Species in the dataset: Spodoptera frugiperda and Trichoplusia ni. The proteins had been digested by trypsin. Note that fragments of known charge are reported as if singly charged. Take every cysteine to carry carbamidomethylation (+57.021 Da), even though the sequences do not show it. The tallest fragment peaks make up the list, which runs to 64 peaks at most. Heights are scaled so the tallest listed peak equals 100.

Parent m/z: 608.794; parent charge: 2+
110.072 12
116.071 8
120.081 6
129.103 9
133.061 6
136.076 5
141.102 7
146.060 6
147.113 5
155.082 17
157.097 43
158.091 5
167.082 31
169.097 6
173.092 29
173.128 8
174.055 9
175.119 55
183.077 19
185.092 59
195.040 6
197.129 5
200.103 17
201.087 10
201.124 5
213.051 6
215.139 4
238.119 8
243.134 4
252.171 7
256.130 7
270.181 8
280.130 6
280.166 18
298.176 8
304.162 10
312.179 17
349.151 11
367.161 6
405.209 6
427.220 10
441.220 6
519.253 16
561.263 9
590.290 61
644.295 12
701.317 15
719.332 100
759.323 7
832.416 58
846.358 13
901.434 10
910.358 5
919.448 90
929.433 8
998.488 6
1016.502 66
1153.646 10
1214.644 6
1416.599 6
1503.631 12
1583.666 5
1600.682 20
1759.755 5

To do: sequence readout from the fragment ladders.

The 2+ precursor at m/z 608.794 corresponds to a neutral mass of 1215.573 Da.

y ions in order from the C-terminus, measured from water plus a proton (19.018):
y1 175.119: +156.101 = R
y2 304.162: +129.043 = E
y3 405.209: +101.047 = T
y4 519.253: +114.044 = N
y5 590.290: +71.037 = A
y6 719.332: +129.042 = E
y7 832.416: +113.084 = L/I
y8 919.448: +87.032 = S
y9 1016.502: +97.054 = P
From the last y ion up to MH+: 200.08 = a gap that could be A + E

Combined: <200.08>PSLEANTER. These steps give only the mass of each gap. Any L could be I.

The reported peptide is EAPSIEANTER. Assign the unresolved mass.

200.08: EA, 200.080 by calculation
Whole peptide: calculated 1215.573 Da, measured 1215.573.

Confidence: 99%
Annotation:
mz,ion
175.119,y1
304.162,y2
405.209,y3
519.253,y4
590.290,y5
719.332,y6
832.416,y7
919.448,y8
1016.502,y9
201.087,b2
158.091,y1-NH3
701.317,y6-H2O
901.434,y8-H2O
998.488,y9-H2O
183.077,b2-H2O
280.130,b3-H2O
367.161,b4-H2O
173.092,a2
141.102,int AP-CO
157.097,int PS-CO
167.082,int PS-H2O
169.097,int AP
173.128,int SI-CO
185.092,int PS
201.124,int SI
215.139,int IE-CO
238.119,int APS-H2O
243.134,int IE
256.130,int APS
280.166,int PSI-H2O
298.176,int PSI
427.220,int PSIE